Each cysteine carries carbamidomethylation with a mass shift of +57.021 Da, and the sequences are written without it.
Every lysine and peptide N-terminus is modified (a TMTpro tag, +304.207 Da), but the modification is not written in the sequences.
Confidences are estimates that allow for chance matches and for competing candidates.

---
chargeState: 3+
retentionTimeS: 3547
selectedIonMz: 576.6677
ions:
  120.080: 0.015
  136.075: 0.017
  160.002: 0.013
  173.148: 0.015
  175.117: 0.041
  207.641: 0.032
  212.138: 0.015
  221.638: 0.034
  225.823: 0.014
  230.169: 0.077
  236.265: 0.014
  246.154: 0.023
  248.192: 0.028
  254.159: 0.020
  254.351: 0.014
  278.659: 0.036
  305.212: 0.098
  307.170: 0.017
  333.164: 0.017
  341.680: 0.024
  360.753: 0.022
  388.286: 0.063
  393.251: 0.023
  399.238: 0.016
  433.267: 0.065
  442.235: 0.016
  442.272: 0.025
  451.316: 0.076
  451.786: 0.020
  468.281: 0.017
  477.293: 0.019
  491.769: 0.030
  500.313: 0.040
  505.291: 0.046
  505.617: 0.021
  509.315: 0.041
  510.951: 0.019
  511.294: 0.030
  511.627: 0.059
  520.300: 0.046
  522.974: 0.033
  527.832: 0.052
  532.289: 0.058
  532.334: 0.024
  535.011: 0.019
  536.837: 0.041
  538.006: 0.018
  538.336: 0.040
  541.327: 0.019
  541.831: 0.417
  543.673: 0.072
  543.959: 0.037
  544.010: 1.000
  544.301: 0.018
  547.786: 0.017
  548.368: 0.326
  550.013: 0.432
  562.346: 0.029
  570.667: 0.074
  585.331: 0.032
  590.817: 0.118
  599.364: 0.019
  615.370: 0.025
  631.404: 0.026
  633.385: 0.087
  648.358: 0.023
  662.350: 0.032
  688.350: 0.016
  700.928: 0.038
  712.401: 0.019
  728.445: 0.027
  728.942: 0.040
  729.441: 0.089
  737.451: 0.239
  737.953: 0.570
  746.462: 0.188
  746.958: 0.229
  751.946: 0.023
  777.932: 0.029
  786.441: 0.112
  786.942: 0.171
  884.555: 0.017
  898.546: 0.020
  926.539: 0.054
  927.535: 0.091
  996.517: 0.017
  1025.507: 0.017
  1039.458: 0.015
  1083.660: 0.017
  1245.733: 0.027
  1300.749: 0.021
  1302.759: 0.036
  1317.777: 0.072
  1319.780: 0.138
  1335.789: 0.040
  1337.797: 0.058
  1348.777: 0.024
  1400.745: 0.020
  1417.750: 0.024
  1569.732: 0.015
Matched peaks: 451.316 y(1); 548.368 y(2); 491.769 y(5)^2+; 433.267 b(1); 520.300 b(2); 633.385 b(3); 746.462 b(4); 500.313 b(6)^2+; 590.817 b(7)^2+; 631.404 y(3)-H3PO4; 884.555 y(5)-H3PO4; 615.370 b(3)-H2O; 729.441 b(4)-NH3; 541.831 b(7)-H3PO4^2+; 544.010 precursor-H3PO4^3+; 570.667 precursor-H2O^3+; 305.212 tag ion
Top hit: QSLIPRT(ph)PK (99%)
Calculated mass: 1726.9992 Da
Precursor mass error: -10.4 ppm
Share of listed intensity explained: 40%
Species: Homo sapiens
Stretches of unproven order: P5-R6

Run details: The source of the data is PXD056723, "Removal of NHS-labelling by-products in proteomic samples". The study covers Homo sapiens and Bos taurus. Sample conditions: strain: Expi293; material: cell line tryptic peptides; treatment: pooled quench conditions; extract: phosphopeptide enriched (Zr IMAC); pooled channels: Tris, hydroxylamine, methylamine quench. The digest was prepared with trypsin. Data were collected with HCD fragmentation on Orbitrap Ascend.